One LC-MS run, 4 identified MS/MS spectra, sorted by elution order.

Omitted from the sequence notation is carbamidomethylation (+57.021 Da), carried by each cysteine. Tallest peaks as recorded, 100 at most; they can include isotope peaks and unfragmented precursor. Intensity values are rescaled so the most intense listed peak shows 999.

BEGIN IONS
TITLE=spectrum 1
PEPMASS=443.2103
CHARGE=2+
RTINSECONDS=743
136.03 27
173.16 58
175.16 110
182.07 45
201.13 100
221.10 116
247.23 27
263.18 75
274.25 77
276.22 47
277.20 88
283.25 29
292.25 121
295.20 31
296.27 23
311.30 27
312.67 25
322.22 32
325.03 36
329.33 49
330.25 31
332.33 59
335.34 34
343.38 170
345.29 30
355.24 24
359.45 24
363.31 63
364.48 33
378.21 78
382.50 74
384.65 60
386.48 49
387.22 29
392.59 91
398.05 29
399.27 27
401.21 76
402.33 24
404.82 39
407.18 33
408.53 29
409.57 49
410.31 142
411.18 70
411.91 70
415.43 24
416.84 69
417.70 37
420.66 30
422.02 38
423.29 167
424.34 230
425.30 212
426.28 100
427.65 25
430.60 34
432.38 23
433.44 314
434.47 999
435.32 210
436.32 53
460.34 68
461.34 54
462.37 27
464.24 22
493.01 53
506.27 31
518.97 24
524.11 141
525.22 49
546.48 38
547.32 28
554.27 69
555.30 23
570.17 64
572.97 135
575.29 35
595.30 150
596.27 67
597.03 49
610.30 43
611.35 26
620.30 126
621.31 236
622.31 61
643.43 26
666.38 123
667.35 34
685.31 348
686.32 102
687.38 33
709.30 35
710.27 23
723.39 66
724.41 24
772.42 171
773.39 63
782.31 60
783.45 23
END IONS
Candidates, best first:
#1 LSDM(+15.99)FTR 0.98
Error: -0.2 ppm
Fragment ions: 173.16 a2+ | 175.16 y1+ | 201.13 b2+ | 276.22 y2+ | 343.38 y5++ | 423.29 y3+ | 434.47 parent-H2O++ | 610.30 b5+ | 685.31 y5+ | 686.32 y5+ isotope | 772.42 y6+ | 773.39 y6+ isotope

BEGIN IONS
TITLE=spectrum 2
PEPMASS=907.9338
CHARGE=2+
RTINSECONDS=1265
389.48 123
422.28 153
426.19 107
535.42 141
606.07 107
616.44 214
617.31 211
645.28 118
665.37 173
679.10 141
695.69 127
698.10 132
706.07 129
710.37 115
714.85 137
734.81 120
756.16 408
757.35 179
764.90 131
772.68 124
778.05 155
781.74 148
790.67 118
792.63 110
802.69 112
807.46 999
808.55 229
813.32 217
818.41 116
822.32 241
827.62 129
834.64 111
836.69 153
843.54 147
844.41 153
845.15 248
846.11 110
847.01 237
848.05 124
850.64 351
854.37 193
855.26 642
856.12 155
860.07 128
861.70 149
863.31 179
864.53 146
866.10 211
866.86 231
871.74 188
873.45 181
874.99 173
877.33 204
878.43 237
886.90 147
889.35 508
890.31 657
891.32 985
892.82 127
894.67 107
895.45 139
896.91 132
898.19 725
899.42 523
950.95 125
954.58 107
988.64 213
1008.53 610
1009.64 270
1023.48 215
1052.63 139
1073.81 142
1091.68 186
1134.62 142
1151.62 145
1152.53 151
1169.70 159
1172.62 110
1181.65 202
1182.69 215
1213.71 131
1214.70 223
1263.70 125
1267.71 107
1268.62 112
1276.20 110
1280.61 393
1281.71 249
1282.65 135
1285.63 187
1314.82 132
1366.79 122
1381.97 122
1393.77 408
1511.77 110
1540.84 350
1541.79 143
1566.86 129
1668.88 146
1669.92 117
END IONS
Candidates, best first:
#1 YRDLSGDSEQELFQK 0.99
Error: +2.6 ppm
Fragment ions: 422.28 y3+ | 535.42 y4+ | 792.63 y6+ | 807.46 b7+ | 808.55 b7+ isotope | 1008.53 y8+ | 1009.64 y8+ isotope | 1023.48 b9+ | 1151.62 b10+ | 1267.71 y11+ | 1280.61 b11+ | 1281.71 b11+ isotope | 1393.77 b12+ | 1540.84 b13+ | 1541.79 b13+ isotope | 1668.88 b14+ | 1669.92 b14+ isotope

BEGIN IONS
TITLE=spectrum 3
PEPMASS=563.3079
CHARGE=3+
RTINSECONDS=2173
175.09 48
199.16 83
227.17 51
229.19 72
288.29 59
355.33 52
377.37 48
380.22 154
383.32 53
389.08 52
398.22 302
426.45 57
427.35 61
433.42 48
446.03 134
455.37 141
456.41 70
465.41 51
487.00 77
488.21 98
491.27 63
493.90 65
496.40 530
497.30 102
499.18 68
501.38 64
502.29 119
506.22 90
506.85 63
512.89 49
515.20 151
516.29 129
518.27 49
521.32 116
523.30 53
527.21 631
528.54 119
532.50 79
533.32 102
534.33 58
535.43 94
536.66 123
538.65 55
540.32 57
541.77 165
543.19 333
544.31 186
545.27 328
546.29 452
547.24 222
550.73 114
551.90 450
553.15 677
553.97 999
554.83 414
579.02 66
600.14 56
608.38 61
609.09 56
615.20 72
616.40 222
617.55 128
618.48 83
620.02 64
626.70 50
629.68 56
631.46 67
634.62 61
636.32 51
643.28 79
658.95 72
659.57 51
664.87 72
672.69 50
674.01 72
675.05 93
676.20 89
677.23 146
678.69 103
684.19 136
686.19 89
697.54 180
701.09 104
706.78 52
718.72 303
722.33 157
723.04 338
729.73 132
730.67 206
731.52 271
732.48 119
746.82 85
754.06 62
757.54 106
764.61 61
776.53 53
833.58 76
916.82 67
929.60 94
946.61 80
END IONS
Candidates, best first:
#1 LIDLLETNCTNLLR 0.99
Error: +2.6 ppm
Fragment ions: 175.09 y1+ | 199.16 a2+ | 227.17 b2+ | 288.29 y2+ | 446.03 y7++ | 455.37 b4+ | 496.40 y8++ | 515.20 y4+ | 616.40 y5+ | 674.01 y11++ | 697.54 b6+ | 701.09 b12++ | 731.52 y12++ | 757.54 b13++ | 776.53 y6+

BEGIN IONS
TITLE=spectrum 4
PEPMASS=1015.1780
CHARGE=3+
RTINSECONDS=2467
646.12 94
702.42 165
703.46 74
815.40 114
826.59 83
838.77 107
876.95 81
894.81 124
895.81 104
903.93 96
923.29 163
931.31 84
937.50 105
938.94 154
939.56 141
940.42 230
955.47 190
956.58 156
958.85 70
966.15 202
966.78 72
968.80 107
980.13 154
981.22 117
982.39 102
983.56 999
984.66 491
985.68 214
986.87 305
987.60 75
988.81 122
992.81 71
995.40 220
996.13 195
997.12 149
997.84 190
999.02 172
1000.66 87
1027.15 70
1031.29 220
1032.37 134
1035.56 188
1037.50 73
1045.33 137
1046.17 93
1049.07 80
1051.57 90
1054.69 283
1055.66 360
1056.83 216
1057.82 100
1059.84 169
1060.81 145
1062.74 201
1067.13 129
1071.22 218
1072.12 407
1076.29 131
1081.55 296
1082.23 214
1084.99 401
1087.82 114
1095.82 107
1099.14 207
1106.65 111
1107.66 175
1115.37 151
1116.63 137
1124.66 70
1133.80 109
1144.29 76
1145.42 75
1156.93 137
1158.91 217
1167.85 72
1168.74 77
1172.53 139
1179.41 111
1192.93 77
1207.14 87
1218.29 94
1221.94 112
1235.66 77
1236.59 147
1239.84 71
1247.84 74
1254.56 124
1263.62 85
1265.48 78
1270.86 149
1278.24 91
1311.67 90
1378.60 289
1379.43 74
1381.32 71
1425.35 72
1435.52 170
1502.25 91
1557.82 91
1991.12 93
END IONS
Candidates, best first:
#1 VSITPNDVEPAESFATM(+15.99)ALAPALAENVNR 0.90
Error: +5.0 ppm
Fragment ions: 702.42 y6+ | 703.46 y6+ isotope | 815.40 y7+ | 826.59 b8+ | 937.50 b9-H2O+ | 938.94 b18++ | 955.47 b9+ | 983.56 y9+ | 984.66 y9+ isotope | 986.87 b19-H2O++ | 987.60 y19-H2O++ | 995.40 b19++ | 1031.29 b20++ | 1035.56 b10-NH3+ | 1037.50 y10-NH3+ | 1045.33 y20++ | 1054.69 y10+ | 1115.37 b22++ | 1167.85 y11+ | 1207.14 b24++ | 1235.66 b12-NH3+ | 1378.60 b27++ | 1435.52 b28++ | 1557.82 y15+ or b15+

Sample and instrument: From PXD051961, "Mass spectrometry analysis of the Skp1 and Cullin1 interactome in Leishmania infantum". Organism: Leishmania infantum. The sample: material: promastigote cells; genotype: 3xmyc-mCherry::CUL1 tagged; treatment: anti-myc pull-down, bait CUL1; extract: anti-myc immunoprecipitate, on-bead tryptic digest. Proteins were digested with trypsin. Data were collected with CID fragmentation on LTQ Orbitrap Velos. Fragment m/z values are accurate only to about 0.5.